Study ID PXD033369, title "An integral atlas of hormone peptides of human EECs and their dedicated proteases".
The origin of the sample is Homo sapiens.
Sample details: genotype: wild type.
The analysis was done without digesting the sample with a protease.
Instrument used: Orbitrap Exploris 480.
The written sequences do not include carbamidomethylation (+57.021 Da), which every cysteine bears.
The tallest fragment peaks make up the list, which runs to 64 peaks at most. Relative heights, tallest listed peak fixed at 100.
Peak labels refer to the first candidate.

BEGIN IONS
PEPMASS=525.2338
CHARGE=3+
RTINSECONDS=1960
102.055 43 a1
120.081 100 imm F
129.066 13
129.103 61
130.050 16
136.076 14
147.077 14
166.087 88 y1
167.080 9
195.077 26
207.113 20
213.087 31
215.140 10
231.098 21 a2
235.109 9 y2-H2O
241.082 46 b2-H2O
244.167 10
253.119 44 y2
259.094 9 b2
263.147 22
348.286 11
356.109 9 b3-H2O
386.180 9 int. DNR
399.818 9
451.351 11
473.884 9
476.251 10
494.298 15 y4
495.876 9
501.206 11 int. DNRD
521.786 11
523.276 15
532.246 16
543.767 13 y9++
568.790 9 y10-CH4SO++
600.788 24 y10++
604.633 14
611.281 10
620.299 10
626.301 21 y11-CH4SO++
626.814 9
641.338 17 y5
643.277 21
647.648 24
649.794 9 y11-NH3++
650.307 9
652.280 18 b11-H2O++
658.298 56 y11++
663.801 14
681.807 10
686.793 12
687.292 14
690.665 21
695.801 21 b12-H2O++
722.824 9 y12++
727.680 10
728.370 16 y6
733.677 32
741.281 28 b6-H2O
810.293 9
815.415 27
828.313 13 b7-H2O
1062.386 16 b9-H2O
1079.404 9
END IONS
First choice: EEDNRDSSM[+15.9949]KLSF
Confidence in the match: 99%
PTMs: oxidation on M9 | Calculated mass: 1572.6726 Da | Mass error: +4.4 ppm | Intensity explained: 53% | Backbone bonds with an ion: 9 of 12 | From protein: Chromogranin-A (CHGA, P10645) | Residues: 364-376 | Observed mass: 1572.680 Da